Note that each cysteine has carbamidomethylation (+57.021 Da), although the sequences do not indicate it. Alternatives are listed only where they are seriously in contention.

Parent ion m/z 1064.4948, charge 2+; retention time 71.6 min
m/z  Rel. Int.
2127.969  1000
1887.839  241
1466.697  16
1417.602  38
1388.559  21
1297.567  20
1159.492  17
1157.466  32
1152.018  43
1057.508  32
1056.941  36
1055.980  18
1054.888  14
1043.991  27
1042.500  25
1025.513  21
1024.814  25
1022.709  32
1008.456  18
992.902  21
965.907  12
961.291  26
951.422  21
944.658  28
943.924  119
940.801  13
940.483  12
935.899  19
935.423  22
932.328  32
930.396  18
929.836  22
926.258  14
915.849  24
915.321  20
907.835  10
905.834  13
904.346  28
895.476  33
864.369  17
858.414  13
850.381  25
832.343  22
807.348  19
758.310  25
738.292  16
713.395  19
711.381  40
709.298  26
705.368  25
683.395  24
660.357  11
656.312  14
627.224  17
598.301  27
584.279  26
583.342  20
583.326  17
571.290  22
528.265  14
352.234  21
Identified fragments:
- 758.310: y6
- 1157.466: y10
- 1417.602: y12 +PY
- 709.298: y12^2
- 943.924: y16^2
- 598.301: b5
- 711.381: b6 +L
- 935.423: y16-NH3^2
- 1055.980: parent-NH3^2
- 2127.969: parent
Match: IQPVCLPYGNVEFSSDM[+15.9949]R, probable
Modifications: oxidation on M17
Molecular formula: C92H142N24O30S2
Calculated monoisotopic mass: 2126.9765 Da
Share of listed intensity explained: 51%
Bond coverage: 5 of 17
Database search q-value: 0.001
Source protein: Serine protease 33 (zgc:92313, A0A6P6L376)
Residues: 140-157
Precursor neutral mass: 2126.975 Da
Order not fixed by the main ion series: I1-Q2, P3-C5, P7-Y8, G9-E12, F13-R18

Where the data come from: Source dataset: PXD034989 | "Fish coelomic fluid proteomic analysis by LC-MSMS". For digestion, trypsin was used. Analysis was carried out on timsTOF Pro.